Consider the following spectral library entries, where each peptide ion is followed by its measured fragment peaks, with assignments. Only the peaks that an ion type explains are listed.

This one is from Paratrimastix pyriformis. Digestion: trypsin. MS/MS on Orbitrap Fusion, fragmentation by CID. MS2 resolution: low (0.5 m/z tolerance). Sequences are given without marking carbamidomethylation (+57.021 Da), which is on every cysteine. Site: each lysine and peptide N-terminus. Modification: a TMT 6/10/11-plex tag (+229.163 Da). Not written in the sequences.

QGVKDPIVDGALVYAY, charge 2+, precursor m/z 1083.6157
    m/z 756.4 | i 7 | ann y7
    m/z 757.5 | i 3 | ann y7 isotope
    m/z 770.3 | i 41 | ann b11²⁺
    m/z 826.9 | i 79 | ann y13²⁺ or b12²⁺
    m/z 876.3 | i 100 | ann b13²⁺ or y14²⁺
    m/z 957.9 | i 62 | ann b14²⁺
    m/z 986.7 | i 37 | ann b5
    m/z 987.8 | i 26 | ann b5 isotope
    m/z 993.5 | i 64 | ann b15²⁺
    m/z 1180.8 | i 6 | ann y11
    m/z 1181.7 | i 4 | ann y11 isotope
    m/z 1196.9 | i 6 | ann b7
    m/z 1197.9 | i 4 | ann b7 isotope
    m/z 1296.0 | i 6 | ann b8
    m/z 1296.9 | i 5 | ann b8 isotope
    m/z 1410.9 | i 8 | ann b9
    m/z 1538.9 | i 6 | ann b11
    m/z 1653.1 | i 4 | ann y13
Confidence: near certain, 98%